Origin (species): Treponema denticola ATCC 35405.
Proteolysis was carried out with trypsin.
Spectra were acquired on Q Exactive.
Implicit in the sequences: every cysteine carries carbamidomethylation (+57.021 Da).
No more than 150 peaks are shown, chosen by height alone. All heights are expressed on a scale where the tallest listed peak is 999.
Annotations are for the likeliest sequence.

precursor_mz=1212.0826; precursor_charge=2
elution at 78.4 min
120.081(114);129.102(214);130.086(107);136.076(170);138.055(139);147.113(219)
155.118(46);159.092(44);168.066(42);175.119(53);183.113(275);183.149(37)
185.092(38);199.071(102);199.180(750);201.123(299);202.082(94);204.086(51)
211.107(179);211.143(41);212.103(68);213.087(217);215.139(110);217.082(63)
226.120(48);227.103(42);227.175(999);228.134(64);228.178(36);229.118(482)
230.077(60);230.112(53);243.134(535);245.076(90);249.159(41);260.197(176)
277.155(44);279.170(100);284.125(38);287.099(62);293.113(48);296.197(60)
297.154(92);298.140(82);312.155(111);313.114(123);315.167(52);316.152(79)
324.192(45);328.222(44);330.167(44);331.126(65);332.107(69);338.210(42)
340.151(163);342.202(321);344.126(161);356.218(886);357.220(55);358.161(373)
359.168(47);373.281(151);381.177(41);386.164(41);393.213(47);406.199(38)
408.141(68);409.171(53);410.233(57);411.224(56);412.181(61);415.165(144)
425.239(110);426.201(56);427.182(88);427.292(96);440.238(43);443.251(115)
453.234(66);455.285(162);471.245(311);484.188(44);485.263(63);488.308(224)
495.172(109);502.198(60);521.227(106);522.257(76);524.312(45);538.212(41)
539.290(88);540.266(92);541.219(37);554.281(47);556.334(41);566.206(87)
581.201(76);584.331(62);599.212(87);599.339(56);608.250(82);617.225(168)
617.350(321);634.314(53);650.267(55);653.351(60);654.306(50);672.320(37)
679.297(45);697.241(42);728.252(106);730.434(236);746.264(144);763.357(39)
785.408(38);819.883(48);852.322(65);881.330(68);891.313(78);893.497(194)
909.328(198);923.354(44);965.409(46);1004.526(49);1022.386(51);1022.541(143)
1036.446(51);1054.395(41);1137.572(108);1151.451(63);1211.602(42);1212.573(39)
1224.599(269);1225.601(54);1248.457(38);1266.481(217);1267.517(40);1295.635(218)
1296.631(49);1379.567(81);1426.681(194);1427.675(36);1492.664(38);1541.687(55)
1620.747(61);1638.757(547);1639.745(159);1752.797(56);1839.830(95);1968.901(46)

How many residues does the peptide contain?
Residue count: 21.

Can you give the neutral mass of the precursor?
Neutral mass = 2 × (m/z − 1.00728) = 2422.151 Da.

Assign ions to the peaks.
147.113 y1, 260.197 y2, 373.281 y3, 488.308 y4, 617.350 y5, 730.434 y6, 893.497 y7, 1022.541 y8, 1137.572 y9, 1224.599 y10, 1295.635 y11, 1426.681 y12, 1638.757 y14, 819.883 y14^2, 1752.797 y15, 1839.830 y16, 227.175 b2, 356.218 b3, 455.285 b4, 584.331 b5, 785.408 b7, 129.102 y1-H2O, 130.086 y1-NH3, 599.339 y5-H2O, 1004.526 y8-H2O, 1620.747 y14-H2O, 338.210 b3-H2O, 653.351 b6-H2O, 199.180 a2, 328.222 a3, 427.292 a4, 556.334 a5, 185.092 internal-PD-CO, 199.071 internal-ES-H2O, 201.123 internal-EV-CO, 202.082 internal-SN, 211.107 internal-EV-H2O, 212.103 internal-NP, 213.087 internal-PD, 215.139 internal-LE-CO, 217.082 internal-ES, 229.118 internal-EV, 243.134 internal-LE, 245.076 internal-DE, 249.159 internal-YI-CO, 277.155 internal-YI, 293.113 internal-EY, 298.140 internal-VES-H2O, 313.114 internal-ESN-H2O, 316.152 internal-VES, 324.192 internal-LEV-H2O, 331.126 internal-ESN, 332.107 internal-SDE, 340.151 internal-EVE-H2O, 342.202 internal-LEV, 344.126 internal-PDM, 358.161 internal-EVE, 406.199 internal-EYI, 408.141 internal-DEY, 415.165 internal-PDMA, 471.245 internal-LEVE, 495.172 internal-SDEY, 502.198 internal-PDMAS, 521.227 internal-DEYI, 617.225 internal-PDMASD, 136.076 immonium Y, 228.178 b2 isotope, 357.220 b3 isotope, 1225.601 y10 isotope, 1296.631 y11 isotope, 1427.675 y12 isotope

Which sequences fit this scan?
{"ILEVESNPDMASDEYIEDLIK": "99%"}

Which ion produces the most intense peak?
That's b2 at m/z 227.175, in other words the first 2 residues (IL), charge 1+.